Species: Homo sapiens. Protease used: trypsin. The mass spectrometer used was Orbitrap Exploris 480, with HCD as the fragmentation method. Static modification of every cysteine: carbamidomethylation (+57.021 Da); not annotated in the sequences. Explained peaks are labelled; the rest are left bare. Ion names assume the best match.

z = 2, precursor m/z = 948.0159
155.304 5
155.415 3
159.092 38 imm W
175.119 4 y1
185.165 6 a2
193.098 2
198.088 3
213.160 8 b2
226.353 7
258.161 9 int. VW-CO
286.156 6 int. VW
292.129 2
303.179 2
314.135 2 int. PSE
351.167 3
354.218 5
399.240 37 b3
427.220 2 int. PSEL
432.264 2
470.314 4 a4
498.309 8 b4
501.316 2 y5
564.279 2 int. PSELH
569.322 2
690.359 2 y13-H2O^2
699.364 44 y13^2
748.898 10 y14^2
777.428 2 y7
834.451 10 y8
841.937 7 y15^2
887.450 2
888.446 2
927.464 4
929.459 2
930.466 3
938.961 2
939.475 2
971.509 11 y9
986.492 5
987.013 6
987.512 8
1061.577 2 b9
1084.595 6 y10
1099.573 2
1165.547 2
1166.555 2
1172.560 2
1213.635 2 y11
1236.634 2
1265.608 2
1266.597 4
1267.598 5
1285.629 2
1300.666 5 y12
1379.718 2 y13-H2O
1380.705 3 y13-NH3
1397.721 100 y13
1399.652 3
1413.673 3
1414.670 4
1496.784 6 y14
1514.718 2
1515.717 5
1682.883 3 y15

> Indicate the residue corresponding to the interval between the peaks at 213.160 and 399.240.
Gap of 186.080 observed, consistent with residue mass 186.079 for tryptophan (W).

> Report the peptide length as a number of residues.
The peptide has 17 residues.

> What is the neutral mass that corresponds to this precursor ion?
Take the m/z, subtract 1.00728, multiply what remains by 2, and you get 1894.017 Da.

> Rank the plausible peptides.
LVWVPSELHGFEAAALR
Confidence: 0.99

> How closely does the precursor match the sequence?
That is an error of +3.8 ppm, since the calculated m/z is 948.0123.

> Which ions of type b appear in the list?
b2, b3, b4 and b9.

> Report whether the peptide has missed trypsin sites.
Missed sites: 0.

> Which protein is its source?
Myosin-14 (MYH14, Q7Z406), residues 55 to 71.